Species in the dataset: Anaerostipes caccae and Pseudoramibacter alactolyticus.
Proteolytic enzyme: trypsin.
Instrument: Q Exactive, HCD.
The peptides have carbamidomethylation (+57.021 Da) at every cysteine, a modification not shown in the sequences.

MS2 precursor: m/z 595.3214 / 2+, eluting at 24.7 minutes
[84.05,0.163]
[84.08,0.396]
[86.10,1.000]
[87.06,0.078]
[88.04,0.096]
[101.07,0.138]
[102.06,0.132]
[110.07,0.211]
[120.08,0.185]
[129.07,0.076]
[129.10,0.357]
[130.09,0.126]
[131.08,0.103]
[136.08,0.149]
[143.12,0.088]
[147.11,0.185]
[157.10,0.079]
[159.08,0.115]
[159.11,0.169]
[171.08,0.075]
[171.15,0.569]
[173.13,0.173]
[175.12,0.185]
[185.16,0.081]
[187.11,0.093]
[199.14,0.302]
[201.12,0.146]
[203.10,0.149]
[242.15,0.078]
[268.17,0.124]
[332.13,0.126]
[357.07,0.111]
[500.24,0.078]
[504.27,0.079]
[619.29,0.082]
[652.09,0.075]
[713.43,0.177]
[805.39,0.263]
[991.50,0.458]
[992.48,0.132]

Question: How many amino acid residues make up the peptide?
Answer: It has 11 residues.

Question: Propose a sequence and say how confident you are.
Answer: VVSVSVDVEEK 99%

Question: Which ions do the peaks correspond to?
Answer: 84.05 immonium E-H2O; 84.08 immonium K-NH3; 88.04 immonium D; 102.06 immonium E; 129.10 y1-H2O; 130.09 y1-NH3; 147.11 y1; 171.15 a2; 199.14 b2; 268.17 b3-H2O; 504.27 y4; 619.29 y5; 805.39 y7; 991.50 y9

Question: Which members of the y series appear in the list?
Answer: y1, y4, y5, y7 and y9.

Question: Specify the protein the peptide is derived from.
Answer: Transcription termination/antitermination protein NusA (nusA, B0MD27, Anaerostipes caccae), residues 296 to 306.